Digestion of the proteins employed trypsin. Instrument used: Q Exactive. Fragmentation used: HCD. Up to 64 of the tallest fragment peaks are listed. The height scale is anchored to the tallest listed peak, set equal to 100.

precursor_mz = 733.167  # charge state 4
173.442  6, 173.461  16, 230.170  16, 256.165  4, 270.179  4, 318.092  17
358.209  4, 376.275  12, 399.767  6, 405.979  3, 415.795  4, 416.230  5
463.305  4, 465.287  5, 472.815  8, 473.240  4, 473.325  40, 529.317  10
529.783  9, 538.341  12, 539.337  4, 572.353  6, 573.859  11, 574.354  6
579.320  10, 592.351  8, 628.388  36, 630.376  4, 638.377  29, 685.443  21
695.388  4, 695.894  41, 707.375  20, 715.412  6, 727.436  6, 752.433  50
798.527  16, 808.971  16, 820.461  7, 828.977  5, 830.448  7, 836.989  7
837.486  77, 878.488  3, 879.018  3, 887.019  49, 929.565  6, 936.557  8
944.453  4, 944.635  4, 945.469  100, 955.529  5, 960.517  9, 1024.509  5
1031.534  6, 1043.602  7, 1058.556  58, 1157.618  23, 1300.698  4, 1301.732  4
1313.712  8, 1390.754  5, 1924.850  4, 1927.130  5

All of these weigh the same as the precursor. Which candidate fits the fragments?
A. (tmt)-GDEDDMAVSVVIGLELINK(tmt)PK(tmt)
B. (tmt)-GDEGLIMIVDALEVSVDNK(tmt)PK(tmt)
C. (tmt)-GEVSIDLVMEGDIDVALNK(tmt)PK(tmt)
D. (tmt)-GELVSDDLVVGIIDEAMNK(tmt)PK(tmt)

D
Matched b and y fragment ions: 5 for A, 8 for B, 9 for C and 24 for D.

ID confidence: firm, 99%
Explained peaks: {"376.275": "y1", "473.325": "y2", "415.795": "y3^2", "944.635": "y4", "472.815": "y4^2", "538.341": "y5^2", "573.859": "y6^2", "638.377": "y7^2", "1390.754": "y8", "695.894": "y8^2", "752.433": "y9^2", "808.971": "y10^2", "837.486": "y11^2", "887.019": "y12^2", "936.557": "y13^2", "416.230": "b2", "529.317": "b3", "628.388": "b4", "715.412": "b5", "830.448": "b6", "945.469": "b7", "1058.556": "b8", "1157.618": "b9", "1313.712": "b11", "828.977": "y11-NH3^2", "256.165": "internal-VVG", "270.179": "internal-VGI", "318.092": "internal-SDD", "230.170": "whole tag"}